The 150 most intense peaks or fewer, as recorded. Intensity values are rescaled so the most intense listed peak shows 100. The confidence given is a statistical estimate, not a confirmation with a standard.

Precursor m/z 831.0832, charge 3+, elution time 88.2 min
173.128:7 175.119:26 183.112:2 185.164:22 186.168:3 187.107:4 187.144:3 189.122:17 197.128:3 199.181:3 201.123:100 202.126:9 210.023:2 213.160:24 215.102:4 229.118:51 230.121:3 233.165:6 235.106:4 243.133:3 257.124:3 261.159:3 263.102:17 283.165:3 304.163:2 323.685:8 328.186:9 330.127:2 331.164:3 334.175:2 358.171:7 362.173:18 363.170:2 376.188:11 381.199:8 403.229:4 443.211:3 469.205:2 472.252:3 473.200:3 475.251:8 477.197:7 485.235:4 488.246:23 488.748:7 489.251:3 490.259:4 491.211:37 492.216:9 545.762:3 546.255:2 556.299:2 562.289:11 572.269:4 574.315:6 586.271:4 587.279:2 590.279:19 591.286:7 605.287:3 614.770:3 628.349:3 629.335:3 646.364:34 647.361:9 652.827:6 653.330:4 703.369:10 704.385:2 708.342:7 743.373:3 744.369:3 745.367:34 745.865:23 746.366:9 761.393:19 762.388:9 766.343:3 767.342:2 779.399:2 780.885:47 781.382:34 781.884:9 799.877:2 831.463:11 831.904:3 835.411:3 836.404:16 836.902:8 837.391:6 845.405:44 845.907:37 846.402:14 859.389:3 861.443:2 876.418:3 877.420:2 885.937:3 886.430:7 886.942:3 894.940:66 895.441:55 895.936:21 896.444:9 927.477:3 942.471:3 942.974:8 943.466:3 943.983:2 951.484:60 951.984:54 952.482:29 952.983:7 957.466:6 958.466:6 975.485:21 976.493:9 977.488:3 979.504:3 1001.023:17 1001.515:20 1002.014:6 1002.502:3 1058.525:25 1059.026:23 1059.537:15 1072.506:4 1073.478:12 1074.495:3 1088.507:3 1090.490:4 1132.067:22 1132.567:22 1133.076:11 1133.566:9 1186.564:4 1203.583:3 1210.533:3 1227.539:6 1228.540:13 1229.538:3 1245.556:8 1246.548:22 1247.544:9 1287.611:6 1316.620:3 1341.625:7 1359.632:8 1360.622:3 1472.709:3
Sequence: DIFDVLVEAGQTIDVDDSRVER (confidence 0.99)
Calculated monoisotopic mass: 2490.2238 Da | Precursor error: +1.6 ppm | Cleavages seen: 18 of 21 | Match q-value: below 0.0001 | Protein match: Uncharacterized protein (DPMN_114153, A0A9D4KIX5) | Organism: Dreissena polymorpha
Marked peaks: y_1 175.119 | y_2 304.163 | y_3 403.229 | y_5 646.364 | y_5^2+ 323.685 | y_6 761.393 | y_6^2+ 381.199 | y_7 876.418 | y_8 975.485 | y_8^2+ 488.246 | y_9^2+ 545.762 | y_10 1203.583 | y_11^2+ 652.827 | y_13^2+ 745.367 | y_14^2+ 780.885 | y_15^2+ 845.405 | y_16^2+ 894.940 | y_17^2+ 951.484 | y_18^2+ 1001.023 | y_19^2+ 1058.525 | y_20^2+ 1132.067 | b_2 229.118 | b_3 376.188 | b_4 491.211 | b_5 590.279 | b_6 703.369 | b_9 1002.502 | y_5-18 628.349 | y_5-17 629.335 | y_6-18 743.373 | y_6-17 744.369 | y_7-17 859.389 | y_8-18 957.466 | y_8-17 958.466 | y_9-18 1072.506 | y_9-17 1073.478 | y_10-17 1186.564 | y_11-17 1287.611 | y_12-17^2+ 708.342 | y_13-17 1472.709 | y_15-18^2+ 836.404 | y_16-18^2+ 885.937 | y_16-17^2+ 886.430 | y_17-18^2+ 942.471 | y_17-17^2+ 942.974 | b_3-18 358.171 | b_4-18 473.200 | b_5-18 572.269 | a_2 201.123 | a_5 562.289 | int(VL-28) 185.164 | int(DV-28) 187.107 | int(VL) 213.160 | int(DV) 215.102 | int(IF-28) 233.165 | int(FD-28) 235.106 | int(AGQ) 257.124 | int(IF) 261.159 | int(FD) 263.102 | int(DVL) 328.186 | int(DVD) 330.127 | int(FDV) 362.173 | int(IDVD) 443.211 | int(SRVE) 472.252 | int(VL-28) 13C 186.168 | a_2 13C 202.126 | b_2 13C 230.121 | y_8^2+ 13C 488.748 | y_8^2+ 13C2 489.251 | b_4 13C 492.216 | b_5 13C 591.286 | y_5 13C 647.361 | y_11^2+ 13C 653.330 | y_13^2+ 13C 745.865 | y_13^2+ 13C2 746.366 | y_14^2+ 13C 781.382 | y_14^2+ 13C2 781.884 | y_15-18^2+ 13C 836.902 | y_15^2+ 13C 845.907 | y_15^2+ 13C2 846.402 | y_7 13C 877.420 | y_16^2+ 13C 895.441 | y_16^2+ 13C2 895.936 | y_16^2+ 13C3 896.444 | y_17^2+ 13C 951.984 | y_17^2+ 13C2 952.482 | y_17^2+ 13C3 952.983 | y_8 13C 976.493 | y_8 13C2 977.488 | y_19^2+ 13C 1059.026 | y_19^2+ 13C2 1059.537 | y_20^2+ 13C 1132.567 | y_20^2+ 13C2 1133.076

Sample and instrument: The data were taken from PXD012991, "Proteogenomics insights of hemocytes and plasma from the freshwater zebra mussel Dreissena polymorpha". Species of origin: Dreissena polymorpha. The protein sample was treated with trypsin for digestion. The instrument was Q Exactive.